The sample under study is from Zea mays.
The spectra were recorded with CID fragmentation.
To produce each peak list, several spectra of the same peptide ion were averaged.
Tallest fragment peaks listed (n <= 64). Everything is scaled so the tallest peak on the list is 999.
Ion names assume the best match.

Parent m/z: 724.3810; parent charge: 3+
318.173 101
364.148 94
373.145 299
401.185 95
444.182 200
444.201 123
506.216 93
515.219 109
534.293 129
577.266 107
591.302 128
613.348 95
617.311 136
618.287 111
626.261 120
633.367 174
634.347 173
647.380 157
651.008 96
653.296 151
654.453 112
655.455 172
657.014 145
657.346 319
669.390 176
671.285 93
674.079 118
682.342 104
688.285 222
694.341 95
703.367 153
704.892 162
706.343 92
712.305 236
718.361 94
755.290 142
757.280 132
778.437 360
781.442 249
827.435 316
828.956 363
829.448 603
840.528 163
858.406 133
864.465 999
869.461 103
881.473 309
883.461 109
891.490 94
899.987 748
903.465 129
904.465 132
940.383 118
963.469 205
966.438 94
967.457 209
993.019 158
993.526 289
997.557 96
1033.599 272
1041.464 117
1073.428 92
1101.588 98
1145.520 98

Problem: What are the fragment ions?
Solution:
* 654.453 = y6
* 1033.599 = y10
* 647.380 = y12²⁺
* 704.892 = y13²⁺
* 778.437 = y14²⁺
* 828.956 = y15²⁺
* 864.465 = y16²⁺
* 899.987 = y17²⁺
* 993.019 = y18²⁺
* 373.145 = b3
* 444.182 = b4
* 515.219 = b5
* 963.469 = b18²⁺
* 718.361 = p-H2O³⁺
* 318.173 = internal FLG
* 364.148 = internal TFD
* 829.448 = y15²⁺ isotope
* 993.526 = y18²⁺ isotope

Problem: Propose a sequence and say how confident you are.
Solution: GEWAATFDFLGHNAPIVVVK
ID confidence: confident, 99%
Close rivals: nothing close

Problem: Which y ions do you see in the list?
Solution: y6, y10, y12, y13, y14, y15, y16, y17 and y18.

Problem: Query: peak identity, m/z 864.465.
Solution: Identity of m/z 864.465: y16²⁺ - the last 16 residues (ATFDFLGHNAPIVVVK), charge 2+.

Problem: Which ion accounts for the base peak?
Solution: The signal at m/z 864.465 is annotated y16²⁺: the last 16 residues (ATFDFLGHNAPIVVVK), charge 2+.